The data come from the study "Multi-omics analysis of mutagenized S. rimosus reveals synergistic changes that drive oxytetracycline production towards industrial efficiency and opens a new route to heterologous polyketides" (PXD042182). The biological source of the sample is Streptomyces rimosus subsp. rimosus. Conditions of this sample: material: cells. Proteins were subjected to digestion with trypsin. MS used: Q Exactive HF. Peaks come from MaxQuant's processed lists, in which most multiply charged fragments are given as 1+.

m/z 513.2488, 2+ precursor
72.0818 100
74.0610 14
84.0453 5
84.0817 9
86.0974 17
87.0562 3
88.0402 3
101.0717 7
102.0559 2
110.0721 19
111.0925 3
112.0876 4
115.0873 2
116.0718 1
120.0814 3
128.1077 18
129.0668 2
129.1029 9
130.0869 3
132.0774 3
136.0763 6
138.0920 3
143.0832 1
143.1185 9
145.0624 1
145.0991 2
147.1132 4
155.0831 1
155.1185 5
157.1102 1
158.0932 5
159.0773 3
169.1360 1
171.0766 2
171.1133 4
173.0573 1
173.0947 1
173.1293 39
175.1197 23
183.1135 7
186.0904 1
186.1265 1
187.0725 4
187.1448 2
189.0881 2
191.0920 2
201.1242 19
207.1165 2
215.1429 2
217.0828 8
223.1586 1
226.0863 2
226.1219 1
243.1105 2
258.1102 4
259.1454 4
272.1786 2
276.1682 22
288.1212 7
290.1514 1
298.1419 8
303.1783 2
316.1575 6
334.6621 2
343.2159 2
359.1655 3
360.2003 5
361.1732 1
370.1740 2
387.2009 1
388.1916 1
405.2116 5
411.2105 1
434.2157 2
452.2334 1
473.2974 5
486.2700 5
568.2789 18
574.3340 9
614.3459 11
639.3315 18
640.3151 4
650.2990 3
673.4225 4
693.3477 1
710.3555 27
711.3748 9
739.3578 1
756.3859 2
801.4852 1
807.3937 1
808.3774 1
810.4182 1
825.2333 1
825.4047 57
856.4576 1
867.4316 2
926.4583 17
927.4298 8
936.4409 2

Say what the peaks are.
  72.08 imm. V
  74.06 imm. T
  84.05 imm. E-H2O
  88.04 imm. D
  102.06 imm. E
  112.09 imm. R-NH3
  115.09 AA-CO internal
  136.08 imm. Y
  143.08 AA internal
  157.11 y1-H2O
  158.09 y1-NH3
  159.08 DA-CO internal
  173.13 a2
  175.12 y1
  183.11 b2-H2O
  187.07 DA internal
  189.09 TD-CO internal
  201.12 b2
  217.08 TD internal
  258.11 DAA internal
  276.17 y2
  288.12 TDA internal
  298.14 b3-H2O
  387.20 y3-H2O
  405.21 y3
  568.28 y4
  710.36 y6

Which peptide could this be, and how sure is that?
1. VTDAAYETR	very strong

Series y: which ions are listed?
y1, y2, y3, y4 and y6.

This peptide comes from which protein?
Aminopeptidase N (pepN5, A0ABY3Z653), residues 287 to 295.

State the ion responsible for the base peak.
m/z 72.0818: imm. V, the immonium ion of valine.